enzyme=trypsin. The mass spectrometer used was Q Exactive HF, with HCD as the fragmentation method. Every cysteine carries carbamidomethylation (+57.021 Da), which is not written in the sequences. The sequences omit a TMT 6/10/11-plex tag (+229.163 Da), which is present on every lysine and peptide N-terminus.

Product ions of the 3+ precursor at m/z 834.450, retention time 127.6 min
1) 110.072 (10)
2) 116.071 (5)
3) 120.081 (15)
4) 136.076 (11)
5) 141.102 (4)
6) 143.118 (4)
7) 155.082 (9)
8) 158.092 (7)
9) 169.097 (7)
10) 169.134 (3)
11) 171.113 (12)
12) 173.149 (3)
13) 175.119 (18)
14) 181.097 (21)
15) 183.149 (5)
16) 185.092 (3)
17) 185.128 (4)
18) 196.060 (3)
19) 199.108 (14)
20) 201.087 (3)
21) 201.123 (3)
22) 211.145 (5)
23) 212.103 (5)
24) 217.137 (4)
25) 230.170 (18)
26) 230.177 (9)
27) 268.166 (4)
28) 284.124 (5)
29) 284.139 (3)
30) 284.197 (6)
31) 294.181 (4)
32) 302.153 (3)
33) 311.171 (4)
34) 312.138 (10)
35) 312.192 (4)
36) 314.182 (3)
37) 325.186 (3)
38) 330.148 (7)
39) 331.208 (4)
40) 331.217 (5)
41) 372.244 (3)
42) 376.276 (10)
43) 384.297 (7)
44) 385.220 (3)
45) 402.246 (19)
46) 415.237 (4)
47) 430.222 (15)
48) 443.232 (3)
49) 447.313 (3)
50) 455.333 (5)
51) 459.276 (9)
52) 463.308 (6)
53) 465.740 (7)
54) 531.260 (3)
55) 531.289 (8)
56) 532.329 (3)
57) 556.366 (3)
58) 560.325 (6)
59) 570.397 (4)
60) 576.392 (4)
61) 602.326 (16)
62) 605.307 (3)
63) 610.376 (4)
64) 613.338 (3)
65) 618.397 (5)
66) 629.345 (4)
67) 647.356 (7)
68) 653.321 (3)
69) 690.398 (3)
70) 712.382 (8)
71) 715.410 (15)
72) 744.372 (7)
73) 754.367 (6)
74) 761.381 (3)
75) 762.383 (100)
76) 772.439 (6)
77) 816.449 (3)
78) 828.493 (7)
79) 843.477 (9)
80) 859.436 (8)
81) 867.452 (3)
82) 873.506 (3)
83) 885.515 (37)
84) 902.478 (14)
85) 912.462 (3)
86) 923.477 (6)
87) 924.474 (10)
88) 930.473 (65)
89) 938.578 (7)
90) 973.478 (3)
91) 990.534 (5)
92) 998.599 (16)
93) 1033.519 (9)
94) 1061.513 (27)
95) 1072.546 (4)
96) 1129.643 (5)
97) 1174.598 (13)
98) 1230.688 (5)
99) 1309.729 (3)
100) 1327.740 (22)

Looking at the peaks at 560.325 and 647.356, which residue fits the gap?
Delta = 87.031; match: serine (S) (residue mass 87.032).

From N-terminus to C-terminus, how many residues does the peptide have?
Its length is 22 residues.

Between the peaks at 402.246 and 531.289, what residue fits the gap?
The observed gap, 129.043, agrees with the residue mass of glutamate (E), 129.043.

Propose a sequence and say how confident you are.
TQTSDPAMLPTMIGLLAEAGVR
Conf.: near certain, 99%

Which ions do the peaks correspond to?
- int PA-CO, 141.102
- int IG-CO, 143.118
- y1-NH3, 158.092
- int PA, 169.097
- int IG, 171.113
- y1, 175.119
- int PT-H2O, 181.097
- int LP-CO, 183.149
- int LA, 185.128
- int PT, 199.108
- int AE, 201.087
- int LP, 211.145
- cleaved tag, 230.170
- int DPA, 284.124
- int IGL, 284.197
- int LPT-H2O, 294.181
- int MIG, 302.153
- int PTM-H2O, 312.138
- int LPT, 312.192
- y3-NH3, 314.182
- int PTM, 330.148
- y3, 331.208
- b1, 331.217
- y4-NH3, 385.220
- y4, 402.246
- int MIGL, 415.237
- int MLPT, 443.232
- b2, 459.276
- y5, 531.289
- a3, 532.329
- b3, 560.325
- y6, 602.326
- int PTMIGL, 613.338
- b4-H2O, 629.345
- b4, 647.356
- y7, 715.410
- b5-H2O, 744.372
- b5, 762.383
- y8, 828.493
- b6, 859.436
- y9, 885.515
- a7, 902.478
- b7-H2O, 912.462
- b7, 930.473
- y10, 998.599
- a8, 1033.519
- b8, 1061.513
- y11, 1129.643
- b9, 1174.598
- y12, 1230.688
- y13-H2O, 1309.729
- y13, 1327.740

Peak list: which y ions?
y1, y3, y4, y5, y6, y7, y8, y9, y10, y11, y12 and y13.